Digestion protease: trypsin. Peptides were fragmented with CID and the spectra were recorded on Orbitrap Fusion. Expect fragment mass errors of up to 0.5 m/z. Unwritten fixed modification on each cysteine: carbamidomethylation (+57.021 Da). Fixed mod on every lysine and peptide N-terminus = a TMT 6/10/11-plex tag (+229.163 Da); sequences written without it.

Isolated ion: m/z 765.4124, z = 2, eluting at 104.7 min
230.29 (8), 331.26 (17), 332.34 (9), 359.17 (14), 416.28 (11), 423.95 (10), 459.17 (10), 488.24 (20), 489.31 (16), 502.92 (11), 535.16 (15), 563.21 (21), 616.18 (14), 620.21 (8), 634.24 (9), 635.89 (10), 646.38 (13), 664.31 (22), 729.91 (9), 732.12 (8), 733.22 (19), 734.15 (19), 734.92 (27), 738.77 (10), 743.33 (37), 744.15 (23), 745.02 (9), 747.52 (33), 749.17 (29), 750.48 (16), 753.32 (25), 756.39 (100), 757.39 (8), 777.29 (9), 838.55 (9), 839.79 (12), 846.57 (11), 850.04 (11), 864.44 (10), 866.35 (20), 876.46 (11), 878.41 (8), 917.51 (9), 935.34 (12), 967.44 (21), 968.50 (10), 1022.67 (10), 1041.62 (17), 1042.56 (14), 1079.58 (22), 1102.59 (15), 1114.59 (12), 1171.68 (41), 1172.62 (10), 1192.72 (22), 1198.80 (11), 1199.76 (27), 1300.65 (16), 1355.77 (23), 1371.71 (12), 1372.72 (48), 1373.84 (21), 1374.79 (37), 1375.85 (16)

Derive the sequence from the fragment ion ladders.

Precursor: m/z 765.4124; charge: 2+; neutral mass: 1528.810 Da.

y ladder as read from the C-terminus, with water plus a proton (19.018) as the base:
y(n) 753.32: +734.30 = an unassigned stretch
y(n) 866.35: +113.03 = L/I
y(n) 967.44: +101.09 = T
y(n) 1114.59: +147.15 = F
y(n) 1171.68: +57.09 = G
Whole peptide (MH+) minus the last y ion: 358.14 = E with the terminal +229.16

b ions, from the N-terminus, starting at a proton (1.007):
b1 359.17: +358.16 = E with the terminal +229.16
b2 416.28: +57.11 = G
b3 563.21: +146.93 = F
b4 664.31: +101.10 = T
b5 777.29: +112.98 = L/I
b6 864.44: +87.15 = S
b7 935.34: +70.90 = A
b8 1022.67: +87.33 = S
b9 1079.58: +56.91 = G
b10 1192.72: +113.14 = L/I
b11 1355.77: +163.05 = Y
Final b -> MH+ less water: 156.04 = R

This spectrum was matched to EGFTLSASGLYR, which has a computed mass of 1528.809 Da. The masses do not tell L from I, so that choice is not read from the ladders.

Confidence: very strong, 99%
Peaks accounted for: 756.39 is p-H2O^2+, 1171.68 is y11, 753.32 is y7, 1355.77 is b11, 1079.58 is b9, 664.31 is b4, 1192.72 is b10, 967.44 is y9, 563.21 is b3, 866.35 is y8, 331.26 is a1, 535.16 is a3, 359.17 is b1, 646.38 is b4-H2O, 1114.59 is y10, 935.34 is b7, 416.28 is b2, 846.57 is b6-H2O, 1022.67 is b8, 1172.62 is y11 13C, 968.50 is y9 13C, 864.44 is b6, 917.51 is b7-H2O, 777.29 is b5